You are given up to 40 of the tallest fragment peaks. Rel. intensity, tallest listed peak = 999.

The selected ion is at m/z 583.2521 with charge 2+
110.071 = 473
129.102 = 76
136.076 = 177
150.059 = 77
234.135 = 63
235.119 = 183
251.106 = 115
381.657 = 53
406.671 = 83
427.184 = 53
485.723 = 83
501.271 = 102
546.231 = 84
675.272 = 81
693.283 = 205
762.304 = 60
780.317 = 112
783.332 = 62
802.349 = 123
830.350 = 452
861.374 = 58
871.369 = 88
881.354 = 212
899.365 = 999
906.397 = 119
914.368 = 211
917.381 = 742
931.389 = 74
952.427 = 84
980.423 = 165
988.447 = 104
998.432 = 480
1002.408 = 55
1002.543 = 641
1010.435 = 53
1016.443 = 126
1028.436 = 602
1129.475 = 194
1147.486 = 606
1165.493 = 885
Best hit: HPDVDEHSVM, high, 99%
Modified residues: none; Chemical formula: C48H72N14O18S; Calculated mass: 1164.4870 Da; Precursor error: +2.3 ppm; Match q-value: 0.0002; Protein's organism: Homo sapiens; Order not shown by the fragments: D3-E6
Peak annotations:
150.059,y1
931.389,y8
1028.436,y9
235.119,b2
693.283,b6
830.350,b7
917.381,b8
1016.443,b9
1010.435,y9-H2O
546.231,b5-H2O
675.272,b6-H2O
406.671,b7-H2O++
899.365,b8-H2O
998.432,b9-H2O
802.349,a7
988.447,a9
1165.493,precursor
427.184,int(PDVD)
110.071,Imm-H

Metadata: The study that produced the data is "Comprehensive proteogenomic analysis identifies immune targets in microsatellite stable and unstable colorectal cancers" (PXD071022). Sample from Homo sapiens. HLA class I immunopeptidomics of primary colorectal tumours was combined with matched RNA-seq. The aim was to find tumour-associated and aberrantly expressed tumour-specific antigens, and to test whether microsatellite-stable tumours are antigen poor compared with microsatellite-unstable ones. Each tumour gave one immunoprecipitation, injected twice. Sample details: material: primary tumor tissue (large intestine); clinical group: colorectal adenocarcinoma; extract: HLA class I peptides (W6/32 immunoprecipitation). Sample preparation did not include digestion with a protease. MS used: Orbitrap Ascend.